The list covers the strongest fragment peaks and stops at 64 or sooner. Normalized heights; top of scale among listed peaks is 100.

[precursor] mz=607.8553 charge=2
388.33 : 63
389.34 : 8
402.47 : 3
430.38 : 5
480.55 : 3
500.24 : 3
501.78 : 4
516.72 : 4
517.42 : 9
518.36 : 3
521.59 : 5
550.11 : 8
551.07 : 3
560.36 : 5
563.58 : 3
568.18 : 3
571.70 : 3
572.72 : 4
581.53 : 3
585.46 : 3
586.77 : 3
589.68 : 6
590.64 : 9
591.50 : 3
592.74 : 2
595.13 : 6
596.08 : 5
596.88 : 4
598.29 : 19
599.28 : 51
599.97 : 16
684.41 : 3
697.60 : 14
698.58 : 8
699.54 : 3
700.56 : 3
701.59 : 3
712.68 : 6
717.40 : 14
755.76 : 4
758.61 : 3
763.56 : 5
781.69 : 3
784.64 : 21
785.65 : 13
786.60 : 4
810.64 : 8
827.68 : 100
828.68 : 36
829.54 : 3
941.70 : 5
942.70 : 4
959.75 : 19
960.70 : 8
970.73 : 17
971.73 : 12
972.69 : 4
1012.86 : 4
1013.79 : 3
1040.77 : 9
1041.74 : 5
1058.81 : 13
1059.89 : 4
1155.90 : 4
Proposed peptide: RVPVFLDGGVR [secure]
Modified residues: none; Theoretical neutral mass: 1213.6931 Da; Error: +2.4 ppm; Intensity explained: 53%; Backbone bonds with an ion: 6 of 10; Protein match: (S)-2-hydroxy-acid oxidase (SELMODRAFT_266585, D8QNN2); Residues: 283-293; Taxon: Selaginella moellendorffii; Cleavage: one end was not made by the enzyme
Identified fragments:
827.68  b7
388.33  y4
599.28  precursor-H2O++
828.68  b7 isotope
959.75  y9
1058.81  y10
1040.77  b10
960.70  y9 isotope
389.34  y4 isotope
810.64  b7-NH3
712.68  b6
763.56  y7
1059.89  y10 isotope
581.53  b5-H2O

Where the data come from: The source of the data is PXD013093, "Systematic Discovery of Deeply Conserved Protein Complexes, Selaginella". The sample comes from Selaginella moellendorffii. Digested with trypsin. Instrument for these spectra: Orbitrap Fusion Lumos. Fragment masses are of low resolution, good to about 0.5 m/z.